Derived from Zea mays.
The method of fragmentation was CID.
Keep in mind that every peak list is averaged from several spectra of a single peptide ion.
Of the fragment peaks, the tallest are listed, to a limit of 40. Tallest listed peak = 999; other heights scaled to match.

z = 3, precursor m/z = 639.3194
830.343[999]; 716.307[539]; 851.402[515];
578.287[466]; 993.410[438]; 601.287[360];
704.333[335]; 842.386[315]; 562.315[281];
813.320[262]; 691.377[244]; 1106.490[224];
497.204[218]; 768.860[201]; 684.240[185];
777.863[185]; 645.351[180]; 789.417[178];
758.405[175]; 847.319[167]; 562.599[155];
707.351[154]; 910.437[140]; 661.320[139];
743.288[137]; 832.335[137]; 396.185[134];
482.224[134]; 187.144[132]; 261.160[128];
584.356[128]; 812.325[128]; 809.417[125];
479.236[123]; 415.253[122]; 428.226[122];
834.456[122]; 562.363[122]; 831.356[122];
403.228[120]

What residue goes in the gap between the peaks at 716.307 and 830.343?
gap=114.036; residue=asparagine (N); residue mass=114.043

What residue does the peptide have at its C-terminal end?
Lysine, K.

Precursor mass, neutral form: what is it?
Using (m/z − 1.00728) × 3, the mass is 1914.936 Da.

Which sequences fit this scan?
TLFFTSLLYNN(deam)TTDHK
Conf.: 98%

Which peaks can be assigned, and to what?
{"830.34": "y7", "716.31": "y6", "851.40": "y14++", "993.41": "y8", "601.29": "y5", "704.33": "y12++", "842.39": "y14-H2O++", "813.32": "y7-NH3", "1106.49": "y9", "497.20": "y8++", "768.86": "y13-H2O++", "777.86": "y13++", "396.19": "internal FFT", "482.22": "y4-H2O", "187.14": "a2", "261.16": "internal LF", "812.33": "y7-H2O", "415.25": "internal TSLL", "831.36": "y7 M+1"}

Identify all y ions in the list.
y5, y6, y7, y8, y9, y12, y13 and y14.

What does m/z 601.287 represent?
The ion y5 gives the peak at m/z 601.287; it corresponds to the last 5 residues (TTDHK), charge 1+.